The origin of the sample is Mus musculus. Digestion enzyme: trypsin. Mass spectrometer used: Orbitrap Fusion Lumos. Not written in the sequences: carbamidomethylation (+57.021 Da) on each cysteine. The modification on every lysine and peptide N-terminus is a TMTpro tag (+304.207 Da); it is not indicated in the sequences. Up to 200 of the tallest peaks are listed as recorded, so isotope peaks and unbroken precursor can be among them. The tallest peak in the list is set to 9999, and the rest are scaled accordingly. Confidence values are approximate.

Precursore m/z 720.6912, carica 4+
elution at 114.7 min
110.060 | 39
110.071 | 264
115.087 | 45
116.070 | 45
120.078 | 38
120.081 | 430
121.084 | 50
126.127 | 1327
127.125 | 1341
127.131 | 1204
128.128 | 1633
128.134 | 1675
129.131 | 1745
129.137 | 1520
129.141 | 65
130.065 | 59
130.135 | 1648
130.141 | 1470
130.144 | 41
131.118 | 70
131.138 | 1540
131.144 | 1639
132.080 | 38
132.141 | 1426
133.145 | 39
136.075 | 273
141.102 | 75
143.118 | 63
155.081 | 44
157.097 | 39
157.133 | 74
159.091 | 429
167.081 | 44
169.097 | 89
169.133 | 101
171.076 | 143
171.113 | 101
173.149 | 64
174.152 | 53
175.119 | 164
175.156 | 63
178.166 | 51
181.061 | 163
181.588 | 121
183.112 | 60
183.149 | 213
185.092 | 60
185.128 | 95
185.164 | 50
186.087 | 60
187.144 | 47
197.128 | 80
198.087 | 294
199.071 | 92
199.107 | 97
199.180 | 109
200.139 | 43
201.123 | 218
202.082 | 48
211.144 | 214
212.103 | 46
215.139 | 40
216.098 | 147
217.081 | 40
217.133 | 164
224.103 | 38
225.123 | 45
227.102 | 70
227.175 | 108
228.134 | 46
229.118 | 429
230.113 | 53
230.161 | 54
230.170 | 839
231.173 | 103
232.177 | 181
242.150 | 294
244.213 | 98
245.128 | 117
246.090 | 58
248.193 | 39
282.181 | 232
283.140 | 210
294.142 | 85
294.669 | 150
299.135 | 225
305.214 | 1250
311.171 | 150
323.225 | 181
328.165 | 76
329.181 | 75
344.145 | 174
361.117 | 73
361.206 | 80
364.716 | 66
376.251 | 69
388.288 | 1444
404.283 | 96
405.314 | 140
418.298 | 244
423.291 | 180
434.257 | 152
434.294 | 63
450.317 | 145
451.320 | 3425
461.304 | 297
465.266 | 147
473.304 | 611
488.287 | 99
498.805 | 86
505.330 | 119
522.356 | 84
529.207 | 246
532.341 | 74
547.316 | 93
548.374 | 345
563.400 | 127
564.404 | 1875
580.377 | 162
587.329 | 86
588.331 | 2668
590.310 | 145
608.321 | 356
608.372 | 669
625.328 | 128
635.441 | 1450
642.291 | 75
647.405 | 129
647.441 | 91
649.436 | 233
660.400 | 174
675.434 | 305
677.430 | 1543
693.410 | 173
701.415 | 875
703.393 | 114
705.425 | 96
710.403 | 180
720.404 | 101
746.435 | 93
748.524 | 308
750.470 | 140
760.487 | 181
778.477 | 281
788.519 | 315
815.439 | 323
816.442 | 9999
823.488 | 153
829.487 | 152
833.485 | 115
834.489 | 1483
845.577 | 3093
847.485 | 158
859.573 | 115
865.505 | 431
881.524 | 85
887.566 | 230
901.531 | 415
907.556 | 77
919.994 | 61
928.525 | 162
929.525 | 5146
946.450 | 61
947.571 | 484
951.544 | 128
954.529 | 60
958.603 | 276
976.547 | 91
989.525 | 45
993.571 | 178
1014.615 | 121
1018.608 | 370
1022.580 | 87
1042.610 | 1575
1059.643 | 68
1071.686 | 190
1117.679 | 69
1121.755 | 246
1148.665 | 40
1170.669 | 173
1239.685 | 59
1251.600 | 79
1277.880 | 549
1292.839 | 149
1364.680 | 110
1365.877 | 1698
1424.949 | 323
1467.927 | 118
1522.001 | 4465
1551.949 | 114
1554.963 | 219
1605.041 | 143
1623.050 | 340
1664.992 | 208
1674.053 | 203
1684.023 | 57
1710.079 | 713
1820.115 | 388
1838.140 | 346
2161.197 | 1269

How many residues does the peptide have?
18 amino acid residues.

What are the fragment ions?
Imm-F at 120.081 | Imm-F iso1 at 121.084 | tag reporter at 126.127 | tag reporter at 127.125 | tag reporter at 127.131 | tag reporter at 128.128 | tag reporter at 128.134 | tag reporter at 129.131 | tag reporter at 129.137 | tag reporter at 129.141 | tag reporter at 130.135 | tag reporter at 130.141 | tag reporter at 130.144 | tag reporter at 131.138 | tag reporter at 131.144 | tag reporter at 132.141 | tag reporter at 133.145 | LA-CO internal at 157.133 | TP-CO internal at 171.113 | PL-CO internal at 183.149 | LA internal at 185.128 | QS-H2O internal at 198.087 | TP internal at 199.107 | LI-CO internal at 199.180 | DL-CO internal at 201.123 | PL internal at 211.144 | QS internal at 216.098 | PF-CO internal at 217.133 | LI internal at 227.175 | DL internal at 229.118 | IQ internal at 242.150 | PF internal at 245.128 | PLA internal at 282.181 | tag ion at 305.214 | IQS-H2O internal at 311.171 | IQS internal at 329.181 | DLD internal at 344.145 | y5++ at 423.291 | y1-NH3+ at 434.294 | y1+ at 451.320 | b2+ at 473.304 | y2+ at 564.404 | FK internal at 580.377 | b3+ at 588.331 | y3+ at 635.441 | PFK internal at 677.430 | b4+ at 701.415 | y4+ at 748.524 | TPFK internal at 778.477 | b5+ at 816.442 | y5+ at 845.577 | PFKPL internal at 887.566 | a6+ at 901.531 | b6+ at 929.525 | PFKPLA internal at 958.603 | a7+ at 1014.615 | b7+ at 1042.610 | b8+ at 1170.669 | b9-H2O+ at 1239.685 | y6+ at 1277.880 | y7+ at 1424.949 | y8+ at 1522.001 | y9-H2O+ at 1605.041 | y9+ at 1623.050 | y10+ at 1710.079 | y11-H2O+ at 1820.115 | y11+ at 1838.140

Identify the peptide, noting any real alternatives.
PADLDLIQSTPFKPLALK
Conf.: 0.99

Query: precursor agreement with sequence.
The calculated value is m/z 720.6911, and the resulting error is +0.1 ppm.

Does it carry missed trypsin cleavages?
There are none.